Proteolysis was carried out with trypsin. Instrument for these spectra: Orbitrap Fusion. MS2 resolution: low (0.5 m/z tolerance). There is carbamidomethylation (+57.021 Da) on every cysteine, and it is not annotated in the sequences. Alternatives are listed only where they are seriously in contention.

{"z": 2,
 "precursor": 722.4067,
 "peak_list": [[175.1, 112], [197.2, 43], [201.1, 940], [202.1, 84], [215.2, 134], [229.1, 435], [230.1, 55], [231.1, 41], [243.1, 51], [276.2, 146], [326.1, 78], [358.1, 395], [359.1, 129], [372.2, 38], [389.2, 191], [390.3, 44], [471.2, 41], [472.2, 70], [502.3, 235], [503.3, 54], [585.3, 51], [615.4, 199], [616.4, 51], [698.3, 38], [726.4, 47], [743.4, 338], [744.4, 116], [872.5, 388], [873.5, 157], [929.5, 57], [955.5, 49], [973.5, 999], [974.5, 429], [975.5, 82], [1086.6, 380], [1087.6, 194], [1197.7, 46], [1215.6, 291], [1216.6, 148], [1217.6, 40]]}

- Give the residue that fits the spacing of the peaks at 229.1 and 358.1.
  For a gap of 129.0, the match is glutamate (E), with residue mass 129.0.

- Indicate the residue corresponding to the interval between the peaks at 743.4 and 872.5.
  Peak-to-peak difference 129.1; matches glutamate (E), residue mass 129.0.

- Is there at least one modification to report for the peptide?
  No, there is none to report.

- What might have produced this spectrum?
  DIEITEQILLTR 99%

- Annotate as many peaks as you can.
  175.1: y1, 201.1: a2, 229.1: b2, 276.2: y2, 358.1: b3, 359.1: b3 13C, 389.2: y3, 390.3: y3 13C, 471.2: b4, 502.3: y4, 503.3: y4 13C, 615.4: y5, 616.4: y5 13C, 726.4: y6-NH3, 743.4: y6, 744.4: y6 13C, 872.5: y7, 873.5: y7 13C, 955.5: y8-H2O, 973.5: y8, 974.5: y8 13C, 1086.6: y9, 1087.6: y9 13C, 1197.7: y10-H2O, 1215.6: y10, 1216.6: y10 13C

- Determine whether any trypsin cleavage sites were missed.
  None.